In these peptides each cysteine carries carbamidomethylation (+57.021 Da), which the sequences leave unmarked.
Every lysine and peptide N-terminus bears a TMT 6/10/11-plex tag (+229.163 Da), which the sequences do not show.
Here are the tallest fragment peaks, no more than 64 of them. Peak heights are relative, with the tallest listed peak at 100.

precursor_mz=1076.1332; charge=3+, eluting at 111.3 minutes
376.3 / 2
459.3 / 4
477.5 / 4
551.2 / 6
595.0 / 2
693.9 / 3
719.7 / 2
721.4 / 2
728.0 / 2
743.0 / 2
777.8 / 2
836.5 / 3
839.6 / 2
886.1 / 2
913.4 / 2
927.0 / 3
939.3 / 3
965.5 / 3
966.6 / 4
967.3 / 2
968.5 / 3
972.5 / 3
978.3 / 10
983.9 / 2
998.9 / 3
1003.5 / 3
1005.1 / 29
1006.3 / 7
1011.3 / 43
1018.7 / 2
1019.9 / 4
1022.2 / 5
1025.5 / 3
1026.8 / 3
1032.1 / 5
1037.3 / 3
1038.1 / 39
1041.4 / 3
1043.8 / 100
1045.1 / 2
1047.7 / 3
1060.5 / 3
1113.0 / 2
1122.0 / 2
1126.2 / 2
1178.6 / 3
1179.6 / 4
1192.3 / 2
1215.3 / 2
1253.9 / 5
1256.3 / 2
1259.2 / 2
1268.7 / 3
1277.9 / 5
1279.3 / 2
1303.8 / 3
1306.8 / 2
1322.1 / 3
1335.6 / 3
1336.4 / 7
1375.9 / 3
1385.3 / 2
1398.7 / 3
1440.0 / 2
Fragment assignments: y1 at 376.3, y2 at 477.5, y4 at 721.4, y5 at 836.5, y6 at 965.5, y8 at 1179.6, y14++ at 1019.9, y7-H2O at 1060.5, y19-H3PO4++ at 1335.6, b9-H3PO4++ at 693.9, y14-H2O++ or y14-NH3++ at 1011.3, precursor-H3PO4+++ at 1043.8
Peptide call: NDGVKESS(ph)ES(ph)TNT(ph)TIEDEDTK, 20%; else NDGVKESS(ph)ES(ph)T(ph)NTTIEDEDTK, 15%; else NDGVKESS(ph)EST(ph)NT(ph)TIEDEDTK, 10%; else NDGVKESS(ph)ESTNT(ph)T(ph)IEDEDTK, 5%
Positional isomers that this scan does not fully resolve.
Measured neutral mass: 3225.378 Da

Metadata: Source species: Mus musculus. The sample: material: striatum; treatment: L-DOPA; extract: phosphopeptide enrichment (Fe-NTA). The protease here was trypsin. Instrument: Orbitrap Fusion; fragmentation: CID. Fragment masses are of low resolution, good to about 0.5 m/z.